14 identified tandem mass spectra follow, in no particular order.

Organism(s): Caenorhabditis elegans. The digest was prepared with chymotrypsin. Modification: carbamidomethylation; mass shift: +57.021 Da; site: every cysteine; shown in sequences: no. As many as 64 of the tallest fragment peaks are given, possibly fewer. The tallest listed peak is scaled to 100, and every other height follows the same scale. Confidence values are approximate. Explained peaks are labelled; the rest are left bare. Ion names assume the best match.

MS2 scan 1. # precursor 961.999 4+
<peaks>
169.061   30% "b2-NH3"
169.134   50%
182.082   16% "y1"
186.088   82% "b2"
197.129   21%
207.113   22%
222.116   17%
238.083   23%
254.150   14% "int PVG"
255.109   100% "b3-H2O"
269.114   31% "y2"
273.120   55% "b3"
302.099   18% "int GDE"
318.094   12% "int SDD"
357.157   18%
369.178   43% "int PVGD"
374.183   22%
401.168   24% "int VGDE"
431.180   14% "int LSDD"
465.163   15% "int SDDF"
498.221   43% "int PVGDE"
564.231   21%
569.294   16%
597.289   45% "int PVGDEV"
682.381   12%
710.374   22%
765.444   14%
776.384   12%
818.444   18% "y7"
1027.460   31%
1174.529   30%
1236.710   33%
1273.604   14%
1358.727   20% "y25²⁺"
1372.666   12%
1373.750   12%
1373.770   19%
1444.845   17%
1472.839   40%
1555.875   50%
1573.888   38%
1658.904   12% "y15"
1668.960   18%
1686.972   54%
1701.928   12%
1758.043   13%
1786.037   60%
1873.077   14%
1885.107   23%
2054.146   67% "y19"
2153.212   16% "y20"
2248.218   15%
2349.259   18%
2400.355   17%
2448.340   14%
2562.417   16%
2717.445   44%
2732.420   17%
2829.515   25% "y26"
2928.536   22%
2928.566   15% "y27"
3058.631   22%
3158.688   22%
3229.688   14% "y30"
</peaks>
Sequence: GQSFPVGDEVLSDDFVVPIGKAKIERAGDHVTIVSY, highly likely
Protein match: Pyruvate dehydrogenase E1 component subunit beta, mitochondrial (pdhb-1, O44451)
Organism: Caenorhabditis elegans

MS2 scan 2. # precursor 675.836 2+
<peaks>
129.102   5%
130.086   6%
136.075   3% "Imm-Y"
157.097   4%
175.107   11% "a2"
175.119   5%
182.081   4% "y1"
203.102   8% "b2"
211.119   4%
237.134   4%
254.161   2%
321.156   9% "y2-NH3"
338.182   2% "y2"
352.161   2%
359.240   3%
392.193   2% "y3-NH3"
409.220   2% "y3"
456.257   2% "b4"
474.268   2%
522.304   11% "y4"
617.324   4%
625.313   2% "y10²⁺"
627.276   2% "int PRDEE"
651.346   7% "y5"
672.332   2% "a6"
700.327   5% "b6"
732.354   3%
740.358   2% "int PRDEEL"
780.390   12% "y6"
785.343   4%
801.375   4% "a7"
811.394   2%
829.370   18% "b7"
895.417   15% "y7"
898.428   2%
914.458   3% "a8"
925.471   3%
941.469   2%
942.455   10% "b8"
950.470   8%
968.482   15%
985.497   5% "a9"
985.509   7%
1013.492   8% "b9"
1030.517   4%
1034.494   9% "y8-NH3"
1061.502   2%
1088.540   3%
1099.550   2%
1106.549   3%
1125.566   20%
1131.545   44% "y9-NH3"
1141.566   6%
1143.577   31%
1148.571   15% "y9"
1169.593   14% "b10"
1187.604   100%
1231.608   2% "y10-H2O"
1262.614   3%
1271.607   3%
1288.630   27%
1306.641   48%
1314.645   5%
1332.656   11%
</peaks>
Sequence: TTPRDEELARY, almost certain
Protein match: Large ribosomal subunit protein bL9m (mrpl-9, Q95X39)
Organism: Caenorhabditis elegans

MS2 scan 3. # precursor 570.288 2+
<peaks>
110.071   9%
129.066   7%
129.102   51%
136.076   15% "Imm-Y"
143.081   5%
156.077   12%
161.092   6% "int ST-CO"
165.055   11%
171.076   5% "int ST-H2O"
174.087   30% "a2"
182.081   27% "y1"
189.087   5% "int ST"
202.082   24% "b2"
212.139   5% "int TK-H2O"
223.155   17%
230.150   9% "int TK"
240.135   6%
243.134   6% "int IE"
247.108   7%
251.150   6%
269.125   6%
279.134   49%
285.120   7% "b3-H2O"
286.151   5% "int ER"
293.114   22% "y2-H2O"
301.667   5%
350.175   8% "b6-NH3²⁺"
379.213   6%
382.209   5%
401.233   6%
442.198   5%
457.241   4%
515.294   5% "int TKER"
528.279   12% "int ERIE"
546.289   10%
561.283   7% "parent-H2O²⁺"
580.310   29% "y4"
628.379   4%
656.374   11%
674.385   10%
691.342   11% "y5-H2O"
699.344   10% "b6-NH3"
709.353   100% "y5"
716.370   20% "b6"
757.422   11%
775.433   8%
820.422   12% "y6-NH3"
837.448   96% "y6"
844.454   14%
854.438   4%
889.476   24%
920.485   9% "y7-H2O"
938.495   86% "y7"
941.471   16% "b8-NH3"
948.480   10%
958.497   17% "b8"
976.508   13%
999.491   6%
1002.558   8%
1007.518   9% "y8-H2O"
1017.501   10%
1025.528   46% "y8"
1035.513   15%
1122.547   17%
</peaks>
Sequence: NSTKERIEY, almost certain
Protein match: Nucleic acid-binding, OB-fold protein (CELE_D1007.8, Q9TXQ8)
Organism: Caenorhabditis elegans

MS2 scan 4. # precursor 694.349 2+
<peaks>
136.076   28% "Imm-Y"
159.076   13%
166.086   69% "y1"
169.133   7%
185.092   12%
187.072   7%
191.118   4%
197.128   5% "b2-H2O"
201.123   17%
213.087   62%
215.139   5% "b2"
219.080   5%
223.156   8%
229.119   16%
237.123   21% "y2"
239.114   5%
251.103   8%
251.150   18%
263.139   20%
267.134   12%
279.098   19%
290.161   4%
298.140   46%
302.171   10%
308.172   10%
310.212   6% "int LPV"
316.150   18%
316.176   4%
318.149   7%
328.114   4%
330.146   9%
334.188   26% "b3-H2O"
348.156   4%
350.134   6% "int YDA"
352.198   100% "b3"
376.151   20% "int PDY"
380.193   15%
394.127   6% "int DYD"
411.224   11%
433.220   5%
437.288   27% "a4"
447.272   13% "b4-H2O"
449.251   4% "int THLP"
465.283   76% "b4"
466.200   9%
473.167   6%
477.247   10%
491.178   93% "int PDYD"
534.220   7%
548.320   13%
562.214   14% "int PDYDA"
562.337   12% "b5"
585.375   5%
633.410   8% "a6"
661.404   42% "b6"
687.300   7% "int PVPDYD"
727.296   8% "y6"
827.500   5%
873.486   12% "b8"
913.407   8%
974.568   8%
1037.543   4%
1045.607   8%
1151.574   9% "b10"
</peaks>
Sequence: LTHLPVPDYDAF, almost certain
Protein match: Pre-mRNA-splicing factor SPF27 (bcas-2, Q22417)
Organism: Caenorhabditis elegans

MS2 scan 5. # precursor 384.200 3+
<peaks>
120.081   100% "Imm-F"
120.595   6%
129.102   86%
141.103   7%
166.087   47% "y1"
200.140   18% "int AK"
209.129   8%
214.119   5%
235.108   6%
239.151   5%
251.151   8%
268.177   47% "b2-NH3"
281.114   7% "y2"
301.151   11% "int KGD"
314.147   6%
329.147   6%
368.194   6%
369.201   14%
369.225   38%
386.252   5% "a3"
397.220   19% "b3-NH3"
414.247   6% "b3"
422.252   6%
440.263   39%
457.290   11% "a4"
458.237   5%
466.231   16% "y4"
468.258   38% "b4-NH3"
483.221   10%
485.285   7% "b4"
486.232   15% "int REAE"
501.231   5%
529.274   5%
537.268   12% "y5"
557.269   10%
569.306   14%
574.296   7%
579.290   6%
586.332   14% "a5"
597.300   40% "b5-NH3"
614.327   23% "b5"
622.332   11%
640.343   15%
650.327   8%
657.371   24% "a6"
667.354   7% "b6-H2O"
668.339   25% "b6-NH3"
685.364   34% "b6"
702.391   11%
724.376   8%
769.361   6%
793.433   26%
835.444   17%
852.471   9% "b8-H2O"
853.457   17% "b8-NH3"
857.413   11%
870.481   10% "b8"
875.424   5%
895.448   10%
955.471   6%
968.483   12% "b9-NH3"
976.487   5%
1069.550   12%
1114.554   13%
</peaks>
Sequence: KREAEAKGDF, almost certain
Protein match: Large ribosomal subunit protein uL30 (rpl-7, O01802)
Organism: Caenorhabditis elegans

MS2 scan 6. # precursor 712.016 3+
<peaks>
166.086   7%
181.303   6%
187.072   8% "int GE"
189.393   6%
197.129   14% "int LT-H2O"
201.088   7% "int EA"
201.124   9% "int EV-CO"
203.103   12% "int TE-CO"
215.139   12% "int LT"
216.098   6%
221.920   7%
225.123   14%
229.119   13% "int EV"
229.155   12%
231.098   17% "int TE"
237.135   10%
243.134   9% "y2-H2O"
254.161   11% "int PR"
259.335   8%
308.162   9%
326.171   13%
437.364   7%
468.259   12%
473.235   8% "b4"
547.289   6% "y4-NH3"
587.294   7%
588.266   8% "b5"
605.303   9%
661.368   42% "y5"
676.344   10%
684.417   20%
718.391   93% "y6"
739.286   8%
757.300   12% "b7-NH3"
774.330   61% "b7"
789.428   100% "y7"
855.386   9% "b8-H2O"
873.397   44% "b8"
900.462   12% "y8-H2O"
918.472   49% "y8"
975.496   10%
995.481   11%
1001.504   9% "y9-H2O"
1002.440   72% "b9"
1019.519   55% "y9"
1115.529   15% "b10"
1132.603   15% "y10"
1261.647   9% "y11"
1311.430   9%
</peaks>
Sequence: KTENDGEVELTEAGPRFEL, almost certain
Protein match: Brix domain-containing protein ZK795.3 (ZK795.3, O62518)
Organism: Caenorhabditis elegans

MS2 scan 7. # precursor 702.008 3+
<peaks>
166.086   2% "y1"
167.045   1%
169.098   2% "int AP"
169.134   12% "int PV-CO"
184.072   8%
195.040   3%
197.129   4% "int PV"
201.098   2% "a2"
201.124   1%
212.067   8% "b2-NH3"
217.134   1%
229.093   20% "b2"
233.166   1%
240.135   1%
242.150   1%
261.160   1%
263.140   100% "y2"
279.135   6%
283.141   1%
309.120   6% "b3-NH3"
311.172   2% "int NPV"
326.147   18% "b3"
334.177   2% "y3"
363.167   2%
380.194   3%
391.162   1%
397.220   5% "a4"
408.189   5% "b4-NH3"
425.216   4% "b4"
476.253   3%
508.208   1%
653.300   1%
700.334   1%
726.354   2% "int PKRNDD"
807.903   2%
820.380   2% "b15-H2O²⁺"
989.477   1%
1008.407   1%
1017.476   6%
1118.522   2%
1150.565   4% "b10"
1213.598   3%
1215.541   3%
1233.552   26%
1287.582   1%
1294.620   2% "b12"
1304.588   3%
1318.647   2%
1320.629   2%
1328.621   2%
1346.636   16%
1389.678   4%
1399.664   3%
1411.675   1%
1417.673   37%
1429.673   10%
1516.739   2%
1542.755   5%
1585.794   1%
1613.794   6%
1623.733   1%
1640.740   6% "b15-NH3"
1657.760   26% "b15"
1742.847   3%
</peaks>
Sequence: NNPVPKRNDDSGFTDLAPF, almost certain
Protein match: MOSC domain-containing protein (CELE_F22B8.7, O45394)
Organism: Caenorhabditis elegans

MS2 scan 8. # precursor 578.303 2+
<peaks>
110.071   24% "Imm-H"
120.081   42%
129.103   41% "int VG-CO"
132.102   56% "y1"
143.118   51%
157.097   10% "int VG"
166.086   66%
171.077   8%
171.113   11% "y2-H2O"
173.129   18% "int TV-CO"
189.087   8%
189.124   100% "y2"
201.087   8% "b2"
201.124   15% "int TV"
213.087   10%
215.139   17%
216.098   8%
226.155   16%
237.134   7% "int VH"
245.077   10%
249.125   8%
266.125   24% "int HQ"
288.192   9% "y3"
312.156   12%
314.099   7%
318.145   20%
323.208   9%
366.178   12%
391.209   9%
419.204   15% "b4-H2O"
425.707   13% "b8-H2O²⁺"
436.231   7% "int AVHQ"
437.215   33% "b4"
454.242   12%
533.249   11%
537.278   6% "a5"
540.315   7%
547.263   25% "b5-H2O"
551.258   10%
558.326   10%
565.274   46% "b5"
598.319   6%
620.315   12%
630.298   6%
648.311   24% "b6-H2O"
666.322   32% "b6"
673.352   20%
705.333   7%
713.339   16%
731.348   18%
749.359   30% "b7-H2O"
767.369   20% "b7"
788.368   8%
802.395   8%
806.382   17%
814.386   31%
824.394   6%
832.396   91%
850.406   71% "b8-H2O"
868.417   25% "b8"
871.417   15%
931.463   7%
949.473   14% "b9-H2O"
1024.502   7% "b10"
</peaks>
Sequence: EAVHQTTTVGL, almost certain
Protein match: Succinate--CoA ligase [ADP/GDP-forming] subunit alpha, mitochondrial (sucl-2, O02642)
Organism: Caenorhabditis elegans

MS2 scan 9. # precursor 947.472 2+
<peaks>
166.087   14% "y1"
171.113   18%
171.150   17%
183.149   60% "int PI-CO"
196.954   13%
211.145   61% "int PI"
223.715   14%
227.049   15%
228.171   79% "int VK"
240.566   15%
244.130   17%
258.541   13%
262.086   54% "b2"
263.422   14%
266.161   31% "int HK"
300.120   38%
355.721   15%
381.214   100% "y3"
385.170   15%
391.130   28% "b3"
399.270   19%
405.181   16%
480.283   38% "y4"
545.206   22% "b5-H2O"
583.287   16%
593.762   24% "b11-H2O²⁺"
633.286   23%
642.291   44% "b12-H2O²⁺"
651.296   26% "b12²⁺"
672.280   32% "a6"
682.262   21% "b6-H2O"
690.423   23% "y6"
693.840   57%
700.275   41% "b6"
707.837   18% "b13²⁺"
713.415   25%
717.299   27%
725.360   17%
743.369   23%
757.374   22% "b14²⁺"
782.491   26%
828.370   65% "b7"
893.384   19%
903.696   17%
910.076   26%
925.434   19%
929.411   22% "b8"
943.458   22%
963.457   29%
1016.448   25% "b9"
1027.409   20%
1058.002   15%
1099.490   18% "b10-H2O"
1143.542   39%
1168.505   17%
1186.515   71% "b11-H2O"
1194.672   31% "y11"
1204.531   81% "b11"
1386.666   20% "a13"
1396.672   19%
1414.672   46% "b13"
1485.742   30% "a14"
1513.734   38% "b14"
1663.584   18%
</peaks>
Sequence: TCEATHKTSTSPIVKSF, almost certain

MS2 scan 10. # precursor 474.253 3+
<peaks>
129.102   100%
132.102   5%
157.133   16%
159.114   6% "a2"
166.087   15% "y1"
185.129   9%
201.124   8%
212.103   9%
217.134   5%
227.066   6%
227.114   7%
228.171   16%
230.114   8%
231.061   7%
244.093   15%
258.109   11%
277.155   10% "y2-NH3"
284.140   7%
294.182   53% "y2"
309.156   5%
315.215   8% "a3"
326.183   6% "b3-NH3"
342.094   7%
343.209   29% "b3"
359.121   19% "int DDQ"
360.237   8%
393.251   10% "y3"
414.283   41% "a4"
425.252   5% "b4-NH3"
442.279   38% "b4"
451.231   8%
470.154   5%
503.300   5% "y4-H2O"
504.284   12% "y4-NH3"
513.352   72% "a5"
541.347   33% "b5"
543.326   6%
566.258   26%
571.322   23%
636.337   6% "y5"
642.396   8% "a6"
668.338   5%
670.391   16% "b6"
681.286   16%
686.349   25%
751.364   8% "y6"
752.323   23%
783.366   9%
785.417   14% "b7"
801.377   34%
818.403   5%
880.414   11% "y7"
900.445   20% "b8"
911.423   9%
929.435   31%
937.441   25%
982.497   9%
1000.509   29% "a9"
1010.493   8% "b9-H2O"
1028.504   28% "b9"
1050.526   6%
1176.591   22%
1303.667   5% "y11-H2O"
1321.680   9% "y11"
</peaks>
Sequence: VSRVVEDDQVKF, almost certain
Protein match: Enoyl-CoA hydratase domain-containing protein 3, mitochondrial (ech-2, D1MN80)
Organism: Caenorhabditis elegans

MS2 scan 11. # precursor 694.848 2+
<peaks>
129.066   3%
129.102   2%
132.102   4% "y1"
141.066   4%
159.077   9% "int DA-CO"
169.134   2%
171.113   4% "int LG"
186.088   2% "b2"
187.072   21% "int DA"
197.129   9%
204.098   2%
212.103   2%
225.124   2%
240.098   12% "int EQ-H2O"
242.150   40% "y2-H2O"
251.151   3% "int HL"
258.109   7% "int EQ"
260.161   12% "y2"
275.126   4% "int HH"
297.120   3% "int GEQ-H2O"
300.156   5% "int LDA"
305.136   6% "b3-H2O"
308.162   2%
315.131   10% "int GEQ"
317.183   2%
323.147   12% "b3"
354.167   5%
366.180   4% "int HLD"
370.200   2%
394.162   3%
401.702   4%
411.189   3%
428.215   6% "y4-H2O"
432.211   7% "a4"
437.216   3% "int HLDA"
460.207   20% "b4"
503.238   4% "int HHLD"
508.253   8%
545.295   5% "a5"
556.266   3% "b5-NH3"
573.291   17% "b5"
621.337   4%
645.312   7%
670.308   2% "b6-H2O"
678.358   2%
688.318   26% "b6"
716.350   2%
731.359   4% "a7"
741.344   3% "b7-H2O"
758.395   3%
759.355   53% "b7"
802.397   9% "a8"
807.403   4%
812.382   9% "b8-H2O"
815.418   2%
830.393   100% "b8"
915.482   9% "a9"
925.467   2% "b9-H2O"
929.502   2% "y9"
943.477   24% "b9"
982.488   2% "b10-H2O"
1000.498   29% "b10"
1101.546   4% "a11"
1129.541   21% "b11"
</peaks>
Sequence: NAHHLDAALGEQL, almost certain
Protein match: Probable elongation factor 1-beta/1-delta 2 (eef-1B.2, Q9U2H9)
Organism: Caenorhabditis elegans

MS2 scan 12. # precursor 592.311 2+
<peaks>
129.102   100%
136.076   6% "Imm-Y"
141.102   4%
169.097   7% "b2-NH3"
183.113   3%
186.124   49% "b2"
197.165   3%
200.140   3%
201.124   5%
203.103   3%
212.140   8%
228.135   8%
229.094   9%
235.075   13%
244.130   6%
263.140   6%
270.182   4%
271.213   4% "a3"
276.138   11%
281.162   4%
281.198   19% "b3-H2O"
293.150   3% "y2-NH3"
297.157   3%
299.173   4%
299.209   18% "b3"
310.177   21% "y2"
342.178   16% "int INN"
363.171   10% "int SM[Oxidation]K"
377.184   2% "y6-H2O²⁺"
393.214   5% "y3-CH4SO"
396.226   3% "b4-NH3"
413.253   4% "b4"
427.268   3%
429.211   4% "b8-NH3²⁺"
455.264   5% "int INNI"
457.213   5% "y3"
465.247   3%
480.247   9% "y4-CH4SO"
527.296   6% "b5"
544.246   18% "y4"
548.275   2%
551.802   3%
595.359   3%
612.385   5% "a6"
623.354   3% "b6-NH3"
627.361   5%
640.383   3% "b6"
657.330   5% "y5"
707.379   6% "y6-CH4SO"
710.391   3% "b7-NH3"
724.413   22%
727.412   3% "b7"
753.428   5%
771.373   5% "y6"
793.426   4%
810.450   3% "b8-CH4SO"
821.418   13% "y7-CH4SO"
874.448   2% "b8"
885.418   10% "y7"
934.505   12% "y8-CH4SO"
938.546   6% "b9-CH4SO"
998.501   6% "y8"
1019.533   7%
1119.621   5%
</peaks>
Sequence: GKINNISM[Oxidation]KY, almost certain
Protein match: Probable splicing factor, arginine/serine-rich 5 (rsp-5, Q10021)
Organism: Caenorhabditis elegans

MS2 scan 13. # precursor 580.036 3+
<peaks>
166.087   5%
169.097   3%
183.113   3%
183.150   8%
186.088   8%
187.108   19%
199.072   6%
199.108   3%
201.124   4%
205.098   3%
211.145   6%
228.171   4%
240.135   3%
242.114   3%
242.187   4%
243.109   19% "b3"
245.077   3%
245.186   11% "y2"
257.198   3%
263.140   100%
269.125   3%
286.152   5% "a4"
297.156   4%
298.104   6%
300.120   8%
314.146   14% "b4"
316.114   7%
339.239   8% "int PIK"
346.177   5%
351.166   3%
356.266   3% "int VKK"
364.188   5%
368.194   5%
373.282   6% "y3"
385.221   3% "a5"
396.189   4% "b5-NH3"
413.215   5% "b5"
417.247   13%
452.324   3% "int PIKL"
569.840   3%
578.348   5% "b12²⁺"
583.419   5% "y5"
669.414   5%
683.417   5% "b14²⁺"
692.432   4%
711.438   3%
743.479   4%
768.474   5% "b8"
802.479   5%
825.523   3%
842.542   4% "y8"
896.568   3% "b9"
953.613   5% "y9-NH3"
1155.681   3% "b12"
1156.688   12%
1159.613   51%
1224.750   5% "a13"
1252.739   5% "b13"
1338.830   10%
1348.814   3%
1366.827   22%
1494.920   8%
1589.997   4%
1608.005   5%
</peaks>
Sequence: AGNAVKKVKSTAPIKLL, almost certain
Protein match: Probable electron transfer flavoprotein subunit alpha, mitochondrial (F27D4.1, Q93615)
Organism: Caenorhabditis elegans

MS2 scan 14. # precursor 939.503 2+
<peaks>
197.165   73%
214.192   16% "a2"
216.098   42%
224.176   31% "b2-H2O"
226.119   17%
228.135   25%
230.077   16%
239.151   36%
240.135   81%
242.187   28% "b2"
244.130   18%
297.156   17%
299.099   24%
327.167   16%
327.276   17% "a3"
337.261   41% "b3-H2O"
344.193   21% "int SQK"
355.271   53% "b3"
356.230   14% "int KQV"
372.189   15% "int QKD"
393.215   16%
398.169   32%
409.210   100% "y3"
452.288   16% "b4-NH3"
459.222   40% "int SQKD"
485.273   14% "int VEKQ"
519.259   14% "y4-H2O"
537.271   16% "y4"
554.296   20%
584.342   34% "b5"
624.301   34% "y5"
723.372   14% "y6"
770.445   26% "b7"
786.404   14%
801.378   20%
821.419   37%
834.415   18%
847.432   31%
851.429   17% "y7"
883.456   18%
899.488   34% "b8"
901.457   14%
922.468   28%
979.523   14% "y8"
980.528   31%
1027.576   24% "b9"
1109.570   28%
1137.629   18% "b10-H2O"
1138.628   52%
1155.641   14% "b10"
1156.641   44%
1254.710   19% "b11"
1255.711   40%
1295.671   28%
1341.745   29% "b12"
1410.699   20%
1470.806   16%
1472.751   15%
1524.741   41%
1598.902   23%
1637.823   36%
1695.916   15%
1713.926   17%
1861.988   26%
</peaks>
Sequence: KLINDSVEKQVSQKDF, almost certain
Protein match: ATP synthase F(0) complex subunit B1, mitochondrial (asb-1, Q20053)
Organism: Caenorhabditis elegans